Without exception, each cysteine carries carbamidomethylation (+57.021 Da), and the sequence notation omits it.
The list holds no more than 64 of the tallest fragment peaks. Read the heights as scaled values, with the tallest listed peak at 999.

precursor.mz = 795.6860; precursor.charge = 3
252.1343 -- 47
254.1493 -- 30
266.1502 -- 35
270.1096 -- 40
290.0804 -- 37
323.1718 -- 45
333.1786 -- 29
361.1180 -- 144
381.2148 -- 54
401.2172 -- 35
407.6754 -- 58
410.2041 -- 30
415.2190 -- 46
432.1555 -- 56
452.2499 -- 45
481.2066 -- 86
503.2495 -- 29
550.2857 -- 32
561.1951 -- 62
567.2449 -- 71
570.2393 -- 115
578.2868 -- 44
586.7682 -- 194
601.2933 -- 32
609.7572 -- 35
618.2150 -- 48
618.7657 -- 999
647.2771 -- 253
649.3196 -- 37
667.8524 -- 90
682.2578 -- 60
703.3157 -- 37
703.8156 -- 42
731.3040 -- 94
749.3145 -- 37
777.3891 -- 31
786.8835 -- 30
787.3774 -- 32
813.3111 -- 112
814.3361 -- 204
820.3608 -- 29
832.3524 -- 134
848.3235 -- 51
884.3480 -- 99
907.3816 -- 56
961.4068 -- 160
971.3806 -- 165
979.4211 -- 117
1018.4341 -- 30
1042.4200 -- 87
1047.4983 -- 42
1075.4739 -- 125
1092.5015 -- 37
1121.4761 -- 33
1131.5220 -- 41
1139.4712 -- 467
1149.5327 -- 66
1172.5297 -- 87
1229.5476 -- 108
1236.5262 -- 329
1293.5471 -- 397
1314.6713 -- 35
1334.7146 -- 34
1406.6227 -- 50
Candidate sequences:
1. ACEAEGLTFIGPPASAMDSM[Oxidation]GEK (0.99)
Monoisotopic mass: 2384.0334 Da
Matched intensity: 83%
Cleavages seen: 16 of 22
Protein match: Propionyl-CoA carboxylase, alpha subunit (pccA, Q1DDA2)
Residues: 96-118
Species: Myxococcus xanthus
Labelled peaks:
y12++: 618.7657
y11: 1139.4712
y13: 1293.5471
y12: 1236.5262
y13++: 647.2771
b8-H2O: 814.3361
y12-CH4SO++: 586.7682
y9: 971.3806
b9-H2O: 961.4068
b3: 361.1180
b8: 832.3524
y11-CH4SO: 1075.4739
b9: 979.4211
y11++: 570.2393
y7: 813.3111
y13-CH4SO: 1229.5476
y8: 884.3480
b7: 731.3040
y10: 1042.4200
y12-CH4SO: 1172.5297
y5: 567.2449
b11: 1149.5327
b5: 561.1951
b4: 432.1555
y9-CH4SO: 907.3816
y14: 1406.6227
b6: 618.2150
internal GPP: 252.1343
internal GPPA: 323.1718
y14++: 703.8156
b11-H2O: 1131.5220
y7-CH4SO: 749.3145
internal CE: 290.0804
b10: 1092.5015
internal PPA: 266.1502
y12-H2O++: 609.7572
y5-CH4SO: 503.2495
y3: 333.1786

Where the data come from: Species of origin: Myxococcus xanthus DK 1622. Recorded for this sample: strain: DK1622 background; material: cells. The digest was prepared with trypsin. The mass spectrometer used was Orbitrap Exploris 480, with HCD as the fragmentation method.